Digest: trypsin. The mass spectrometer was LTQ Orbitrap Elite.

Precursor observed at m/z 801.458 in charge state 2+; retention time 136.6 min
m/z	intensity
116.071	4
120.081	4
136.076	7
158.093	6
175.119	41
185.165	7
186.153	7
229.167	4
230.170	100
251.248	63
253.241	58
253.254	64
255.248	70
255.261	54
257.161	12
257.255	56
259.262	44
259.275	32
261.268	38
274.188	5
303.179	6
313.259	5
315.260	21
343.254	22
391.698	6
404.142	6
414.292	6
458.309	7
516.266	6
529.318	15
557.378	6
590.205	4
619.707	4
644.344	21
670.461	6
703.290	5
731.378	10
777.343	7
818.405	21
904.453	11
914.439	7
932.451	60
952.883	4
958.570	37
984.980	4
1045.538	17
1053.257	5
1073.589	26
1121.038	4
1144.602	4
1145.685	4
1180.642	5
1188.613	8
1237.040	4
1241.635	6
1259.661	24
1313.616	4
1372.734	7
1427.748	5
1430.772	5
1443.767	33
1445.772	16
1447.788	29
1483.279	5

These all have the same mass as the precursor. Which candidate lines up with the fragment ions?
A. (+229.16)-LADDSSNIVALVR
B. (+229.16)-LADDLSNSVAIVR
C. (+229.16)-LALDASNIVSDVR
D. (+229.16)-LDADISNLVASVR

A = (+229.16)-LADDSSNIVALVR. Counting the matched b and y ions gives 18 for A, 14 for B, 6 for C and 8 for D.

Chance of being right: 99%
Interpreted peaks:
- y1 +R, 175.119
- y2 +V, 274.188
- y4 +AL, 458.309
- y5 +V, 557.378
- y6 +I, 670.461
- y9 +SSN, 958.570
- y10 +D, 1073.589
- y11 +D, 1188.613
- y12 +A, 1259.661
- b1 +(+229.16)-L, 343.254
- b2 +A, 414.292
- b3 +D, 529.318
- b4 +D, 644.344
- b5 +S, 731.378
- b6 +S, 818.405
- b7 +N, 932.451
- b8 +I, 1045.538
- b9 +V, 1144.602
- y1-NH3, 158.093
- y2-NH3, 257.161
- b7-H2O, 914.439
- a1, 315.260
- a7, 904.453
- internal-DSSN, 404.142
- intact tag, 230.170